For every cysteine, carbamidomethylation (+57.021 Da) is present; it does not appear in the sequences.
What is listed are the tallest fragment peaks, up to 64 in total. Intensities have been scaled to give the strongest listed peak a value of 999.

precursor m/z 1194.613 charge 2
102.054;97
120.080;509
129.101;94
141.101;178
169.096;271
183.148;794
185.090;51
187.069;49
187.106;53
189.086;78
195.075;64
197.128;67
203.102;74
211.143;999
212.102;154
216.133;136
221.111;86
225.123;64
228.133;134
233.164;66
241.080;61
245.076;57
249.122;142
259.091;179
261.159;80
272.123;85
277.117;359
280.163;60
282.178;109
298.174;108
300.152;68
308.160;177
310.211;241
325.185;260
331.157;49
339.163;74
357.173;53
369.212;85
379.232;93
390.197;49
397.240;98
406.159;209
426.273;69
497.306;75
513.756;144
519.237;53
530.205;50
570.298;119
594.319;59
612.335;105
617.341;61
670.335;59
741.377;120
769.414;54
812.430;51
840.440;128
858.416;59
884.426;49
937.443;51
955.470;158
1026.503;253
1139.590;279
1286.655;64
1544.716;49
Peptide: APLSKDEVDALFEELNPLVSTT
Match confidence: 99%
Competing matches: none found
Chemical formula: C106H170N24O38; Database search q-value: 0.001; Species: Clonorchis sinensis; Measured neutral mass: 2387.211 Da; Stretches of unproven order: A1-P2, E13-N16, P17-S20
Fragment assignments:
- y2, 221.11
- y6, 617.34
- b2, 169.10
- b3, 282.18
- b4, 369.21
- b5, 497.31
- b6, 612.34
- b7, 741.38
- b8, 840.44
- b9, 955.47
- b10, 1026.50
- b11, 1139.59
- b11++, 570.30
- b12, 1286.66
- y1-H2O, 102.05
- y2-H2O, 203.10
- b6-H2O, 594.32
- a2, 141.10
- int PLS-H2O, 280.16
- int PLS, 298.17
- int DAL, 300.15
- int PLV, 310.21
- int LNP, 325.19
- int SKD, 331.16
- int ELN-H2O, 339.16
- int ELN, 357.17
- int PLVS, 397.24
- int FEE, 406.16
- int PLSKDE, 670.34
- Imm-F, 120.08

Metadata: The study covers Rattus norvegicus and Clonorchis sinensis. Proteins in urea lysis buffer were acetone precipitated, reduced, alkylated and trypsin digested, then desalted on Strata X SPE. NanoLC (EASY-nLC 1000, C18) coupled to an LTQ Orbitrap Elite, data-dependent top-20 HCD. Enzyme: trypsin. Mass spectrometer used: LTQ Orbitrap Elite.